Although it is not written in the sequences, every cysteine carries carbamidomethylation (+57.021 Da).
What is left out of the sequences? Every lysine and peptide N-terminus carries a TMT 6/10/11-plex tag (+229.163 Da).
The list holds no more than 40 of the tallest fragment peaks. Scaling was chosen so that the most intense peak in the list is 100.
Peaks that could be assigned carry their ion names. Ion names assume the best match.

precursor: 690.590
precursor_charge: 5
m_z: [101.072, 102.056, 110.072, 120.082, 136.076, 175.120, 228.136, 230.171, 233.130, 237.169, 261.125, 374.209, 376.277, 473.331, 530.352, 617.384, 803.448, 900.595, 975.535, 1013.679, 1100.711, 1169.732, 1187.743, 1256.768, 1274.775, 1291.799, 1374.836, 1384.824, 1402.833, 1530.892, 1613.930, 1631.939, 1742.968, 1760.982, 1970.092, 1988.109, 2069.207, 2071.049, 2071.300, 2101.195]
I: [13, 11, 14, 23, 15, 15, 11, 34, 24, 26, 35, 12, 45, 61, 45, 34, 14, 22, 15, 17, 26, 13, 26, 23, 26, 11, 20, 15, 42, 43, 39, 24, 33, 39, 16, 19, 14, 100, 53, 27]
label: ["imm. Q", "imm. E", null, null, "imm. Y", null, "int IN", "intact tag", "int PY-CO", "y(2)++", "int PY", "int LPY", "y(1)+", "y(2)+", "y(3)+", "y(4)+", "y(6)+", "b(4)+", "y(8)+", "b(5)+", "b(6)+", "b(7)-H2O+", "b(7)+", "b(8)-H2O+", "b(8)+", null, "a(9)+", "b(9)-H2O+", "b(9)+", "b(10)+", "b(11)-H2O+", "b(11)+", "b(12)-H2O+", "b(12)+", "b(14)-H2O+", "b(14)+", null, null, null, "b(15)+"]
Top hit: AKIELSSSQQTEINLPYITADASGPK
Match probability: 0.99
Modified residues: only the fixed ones | Species: Cupriavidus necator

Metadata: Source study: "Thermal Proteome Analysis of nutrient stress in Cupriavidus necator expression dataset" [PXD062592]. Organism(s): Cupriavidus necator H16. Experimental condition: strain: H16; material: cells. Digestion protease: trypsin. Mass spectrometer used: Q Exactive. Where isotope peaks gave a fragment's charge, it was converted to its singly charged m/z.